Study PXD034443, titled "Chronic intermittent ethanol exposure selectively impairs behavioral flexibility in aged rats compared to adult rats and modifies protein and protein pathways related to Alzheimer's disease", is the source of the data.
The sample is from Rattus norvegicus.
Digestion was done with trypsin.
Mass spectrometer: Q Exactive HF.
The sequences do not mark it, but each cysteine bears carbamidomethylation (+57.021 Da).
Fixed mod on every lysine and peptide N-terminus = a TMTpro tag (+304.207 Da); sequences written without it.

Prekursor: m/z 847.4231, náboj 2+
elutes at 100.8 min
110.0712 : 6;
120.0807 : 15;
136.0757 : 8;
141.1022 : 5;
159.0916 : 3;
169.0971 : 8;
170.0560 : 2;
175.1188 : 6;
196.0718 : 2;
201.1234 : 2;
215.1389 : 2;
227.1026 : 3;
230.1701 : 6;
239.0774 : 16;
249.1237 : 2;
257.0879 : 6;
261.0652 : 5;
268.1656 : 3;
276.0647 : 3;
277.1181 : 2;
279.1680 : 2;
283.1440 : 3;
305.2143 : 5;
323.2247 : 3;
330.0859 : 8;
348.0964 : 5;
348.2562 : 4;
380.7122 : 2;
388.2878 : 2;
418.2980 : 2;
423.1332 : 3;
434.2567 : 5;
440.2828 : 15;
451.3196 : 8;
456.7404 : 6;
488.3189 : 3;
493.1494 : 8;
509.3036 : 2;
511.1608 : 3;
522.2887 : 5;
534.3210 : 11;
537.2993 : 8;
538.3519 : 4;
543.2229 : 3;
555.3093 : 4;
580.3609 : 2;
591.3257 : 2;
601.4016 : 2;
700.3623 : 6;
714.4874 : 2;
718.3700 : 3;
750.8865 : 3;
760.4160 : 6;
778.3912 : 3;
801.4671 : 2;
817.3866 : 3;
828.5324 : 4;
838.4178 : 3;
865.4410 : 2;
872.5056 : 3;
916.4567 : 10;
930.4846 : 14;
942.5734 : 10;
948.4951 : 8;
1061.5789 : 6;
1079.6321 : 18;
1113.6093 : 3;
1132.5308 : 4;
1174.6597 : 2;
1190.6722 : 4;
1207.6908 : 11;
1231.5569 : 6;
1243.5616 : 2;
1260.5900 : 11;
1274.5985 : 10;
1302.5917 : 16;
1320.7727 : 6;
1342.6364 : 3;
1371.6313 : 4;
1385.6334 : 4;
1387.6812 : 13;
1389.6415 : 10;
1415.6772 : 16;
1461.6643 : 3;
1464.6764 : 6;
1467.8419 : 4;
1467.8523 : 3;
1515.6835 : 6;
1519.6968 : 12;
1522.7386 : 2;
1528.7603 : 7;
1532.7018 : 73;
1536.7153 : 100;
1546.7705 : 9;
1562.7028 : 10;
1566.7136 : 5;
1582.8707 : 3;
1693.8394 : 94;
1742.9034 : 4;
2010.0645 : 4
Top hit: no confident match